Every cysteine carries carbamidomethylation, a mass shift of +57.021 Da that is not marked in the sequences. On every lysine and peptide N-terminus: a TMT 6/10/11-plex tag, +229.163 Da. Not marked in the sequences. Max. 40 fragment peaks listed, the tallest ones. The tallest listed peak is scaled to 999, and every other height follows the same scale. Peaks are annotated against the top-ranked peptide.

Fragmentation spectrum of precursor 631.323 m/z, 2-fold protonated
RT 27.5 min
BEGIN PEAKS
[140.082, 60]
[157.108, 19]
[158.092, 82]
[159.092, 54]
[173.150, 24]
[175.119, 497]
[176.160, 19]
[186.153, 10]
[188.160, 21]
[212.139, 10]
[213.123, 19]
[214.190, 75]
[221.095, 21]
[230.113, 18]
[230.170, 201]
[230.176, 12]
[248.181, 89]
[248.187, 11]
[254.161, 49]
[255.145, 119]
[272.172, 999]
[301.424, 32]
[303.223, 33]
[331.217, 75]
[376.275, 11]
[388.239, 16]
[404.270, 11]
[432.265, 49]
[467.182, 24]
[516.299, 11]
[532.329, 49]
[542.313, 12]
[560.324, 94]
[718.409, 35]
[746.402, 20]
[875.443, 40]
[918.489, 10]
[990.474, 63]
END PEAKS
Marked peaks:
* 157.108 = y1-H2O
* 158.092 = y1-NH3
* 159.092 = imm(W)
* 175.119 = y1
* 230.113 = int. TQ
* 230.170 = tag ion
* 254.161 = y2-H2O
* 255.145 = y2-NH3
* 272.172 = y2
* 303.223 = a1
* 331.217 = b1
* 404.270 = a2
* 432.265 = b2
* 532.329 = a3
* 542.313 = b3-H2O
* 560.324 = b3
* 718.409 = a4
* 746.402 = b4
* 875.443 = b5
* 990.474 = b6
Putative peptide: TTQWEDPR, 99%
Calculated monoisotopic mass: 1260.6302 Da
Matched intensity: 84%
Bond coverage: 7 of 7
Order taken from the database: none

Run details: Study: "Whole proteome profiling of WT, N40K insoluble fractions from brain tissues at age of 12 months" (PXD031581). Material from Mus musculus was analysed. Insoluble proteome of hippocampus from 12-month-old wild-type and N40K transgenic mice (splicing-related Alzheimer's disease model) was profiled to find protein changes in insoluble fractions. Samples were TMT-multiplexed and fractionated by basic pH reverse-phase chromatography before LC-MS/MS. The sample: run type: fraction series; material: hippocampus; time: 12 months of age; extract: RIPA-insoluble fraction (8 M urea, 2% SDS); tmt mix: wild type and N40K transgenic; fraction: 28. Enzyme used for proteolysis: trypsin. Spectra from Q Exactive HF, fragmentation method HCD.